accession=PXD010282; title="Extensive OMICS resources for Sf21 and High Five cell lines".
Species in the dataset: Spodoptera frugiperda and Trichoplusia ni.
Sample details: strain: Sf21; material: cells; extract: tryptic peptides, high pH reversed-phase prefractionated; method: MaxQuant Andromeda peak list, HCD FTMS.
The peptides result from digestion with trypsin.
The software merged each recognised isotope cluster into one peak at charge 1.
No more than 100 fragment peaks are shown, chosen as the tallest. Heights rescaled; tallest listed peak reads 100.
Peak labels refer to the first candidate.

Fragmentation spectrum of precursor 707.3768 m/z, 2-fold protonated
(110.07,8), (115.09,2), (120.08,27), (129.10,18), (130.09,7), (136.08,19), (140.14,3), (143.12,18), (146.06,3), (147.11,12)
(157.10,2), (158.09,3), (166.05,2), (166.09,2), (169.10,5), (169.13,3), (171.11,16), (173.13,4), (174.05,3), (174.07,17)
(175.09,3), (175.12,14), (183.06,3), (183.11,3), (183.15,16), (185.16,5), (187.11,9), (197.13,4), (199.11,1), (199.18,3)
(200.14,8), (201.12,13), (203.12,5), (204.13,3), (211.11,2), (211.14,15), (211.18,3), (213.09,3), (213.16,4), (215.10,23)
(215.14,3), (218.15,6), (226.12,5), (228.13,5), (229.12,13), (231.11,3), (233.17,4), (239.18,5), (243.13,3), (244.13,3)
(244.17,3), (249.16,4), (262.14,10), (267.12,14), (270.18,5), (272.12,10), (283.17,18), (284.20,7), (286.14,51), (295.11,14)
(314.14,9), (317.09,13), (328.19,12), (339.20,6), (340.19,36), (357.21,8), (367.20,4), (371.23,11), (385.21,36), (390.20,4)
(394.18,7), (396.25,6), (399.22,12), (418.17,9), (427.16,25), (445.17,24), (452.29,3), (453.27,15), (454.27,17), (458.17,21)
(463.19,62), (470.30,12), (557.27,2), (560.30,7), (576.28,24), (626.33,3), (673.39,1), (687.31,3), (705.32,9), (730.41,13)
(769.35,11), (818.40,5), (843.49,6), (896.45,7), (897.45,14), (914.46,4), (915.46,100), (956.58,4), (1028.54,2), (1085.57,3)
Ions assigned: 147.11 (y1 +K), 218.15 (y2 +A), 390.20 (y4 +GD), 560.30 (y6 +GL), 673.39 (y7 +L), 730.41 (y8 +G), 843.49 (y9 +I), 956.58 (y10 +L), 295.11 (b2 +M(ox)F), 458.17 (b3 +Y), 129.10 (y1-H2O), 130.09 (y1-NH3), 200.14 (y2-H2O), 201.12 (y2-NH3), 231.11 (b2-CH4SO), 394.18 (b3-CH4SO), 267.12 (a2), 120.08 (imm(F)), 136.08 (imm(Y))
Best hit: M(ox)FYLIGLGLGDAK
Est. probability: 0.99
Modifications: oxidation on M1
Molecular formula: C66H104N14O18S
Calculated monoisotopic mass: 1412.7374 Da
Error: +1.2 ppm
Cleavages seen: 9 of 12
Order taken from the database: M1-F2, G8-L9, G10-D11